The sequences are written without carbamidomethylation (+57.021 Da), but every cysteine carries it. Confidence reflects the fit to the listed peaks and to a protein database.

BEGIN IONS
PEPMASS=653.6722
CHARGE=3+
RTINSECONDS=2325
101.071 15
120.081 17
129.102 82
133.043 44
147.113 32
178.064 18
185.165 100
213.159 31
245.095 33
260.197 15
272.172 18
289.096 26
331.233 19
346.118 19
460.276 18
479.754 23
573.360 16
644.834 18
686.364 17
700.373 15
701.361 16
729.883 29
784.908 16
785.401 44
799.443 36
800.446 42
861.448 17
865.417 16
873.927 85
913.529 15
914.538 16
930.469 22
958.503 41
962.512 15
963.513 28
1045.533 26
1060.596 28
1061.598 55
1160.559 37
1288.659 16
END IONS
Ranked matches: {"VLCQGLKDSPCQLEALK": 0.99}
PTMs: only the fixed ones
Chemical formula: C83H143N23O27S2
Mass error: -0.9 ppm
Intensity explained: 72%
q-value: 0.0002
Organism: Homo sapiens
Measured neutral mass: 1957.995 Da
What each peak is: a2 = 185.165 | y15(2+) = 873.927 | y1-18 = 129.102 | immonium C(cam) = 133.043 | y14-17(2+) = 785.401 | y8 = 958.503 | y10 = 1160.559 | b7 = 799.443 | y1 = 147.113 | b2 = 213.159 | y13(2+) = 729.883 | y9 = 1045.533 | internal CQ = 289.096 | y8(2+) = 479.754 | y16(2+) = 930.469 | y3 = 331.233 | internal CQG = 346.118 | y4 = 460.276 | y11(2+) = 644.834 | y7 = 861.448 | y5 = 573.360 | y11 = 1288.659 | y14-18(2+) = 784.908 | y15-17(2+) = 865.417 | y2 = 260.197 | immonium Q = 101.071

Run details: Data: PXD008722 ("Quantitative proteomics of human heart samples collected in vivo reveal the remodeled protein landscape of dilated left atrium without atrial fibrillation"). The sample was prepared from Homo sapiens. Sample details: material: right atrium biopsy; clinical group: mitral valve regurgitation; fraction: 1. Proteins were cut into peptides with trypsin. Instrument = Q Exactive; fragmentation = HCD.